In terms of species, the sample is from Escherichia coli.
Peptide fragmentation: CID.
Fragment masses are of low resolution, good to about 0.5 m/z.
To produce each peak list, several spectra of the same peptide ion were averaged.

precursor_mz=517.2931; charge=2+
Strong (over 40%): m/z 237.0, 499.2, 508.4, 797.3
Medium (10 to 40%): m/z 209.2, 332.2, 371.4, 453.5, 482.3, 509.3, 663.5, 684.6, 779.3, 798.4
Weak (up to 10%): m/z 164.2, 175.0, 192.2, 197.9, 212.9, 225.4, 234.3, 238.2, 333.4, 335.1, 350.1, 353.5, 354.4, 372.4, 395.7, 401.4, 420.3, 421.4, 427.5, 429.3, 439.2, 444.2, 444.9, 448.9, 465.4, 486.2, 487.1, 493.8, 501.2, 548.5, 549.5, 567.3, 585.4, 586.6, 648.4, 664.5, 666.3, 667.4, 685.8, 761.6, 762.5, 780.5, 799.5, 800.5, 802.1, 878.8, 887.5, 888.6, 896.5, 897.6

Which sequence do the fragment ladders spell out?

The neutral mass of the precursor (m/z 517.2931, 2+) is 1032.572 Da.

y ions, from the C-terminus, starting at water plus a proton (19.018):
y? 371.4: +352.4 = a gap (residues unknown)
y? 486.2: +114.8 = D
y? 585.4: +99.2 = V
y? 684.6: +99.2 = V
y? 797.3: +112.7 = L/I
y? 896.5: +99.2 = V
Taking the last y ion from MH+ leaves 137.1 = H

Here is the b series, read from the N-terminus and starting from a proton (1.007):
b2 237.0: +236.0 = perhaps H + V (order unknown)
b3 350.1: +113.1 = L/I
b5 548.5: +198.4 = perhaps P + T, or V + V (order unknown)
b6 663.5: +115.0 = D
b7 800.5: +137.0 = H
b8 887.5: +87.0 = S
From the last b ion to the whole peptide (MH+ - H2O): 128.1 = K/Q

The matched peptide is HVLVVDHSK, calculated mass 1032.572 Da. These steps cannot tell L from I or K from Q.

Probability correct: 99%
Peak labels: 209.2 -> a2, 237.0 -> b2, 332.2 -> b3-H2O, 350.1 -> b3, 371.4 -> y3, 372.4 -> y3 isotope, 444.2 -> b8^2+, 448.9 -> y8^2+, 486.2 -> y4, 487.1 -> y4 isotope, 508.4 -> p-H2O^2+, 548.5 -> b5, 549.5 -> b5 isotope, 567.3 -> y5-H2O, 585.4 -> y5, 586.6 -> y5 isotope, 663.5 -> b6, 664.5 -> b6 isotope, 666.3 -> y6-H2O, 684.6 -> y6, 779.3 -> y7-H2O, 797.3 -> y7, 798.4 -> y7 isotope, 800.5 -> b7, 887.5 -> b8, 888.6 -> b8 isotope, 896.5 -> y8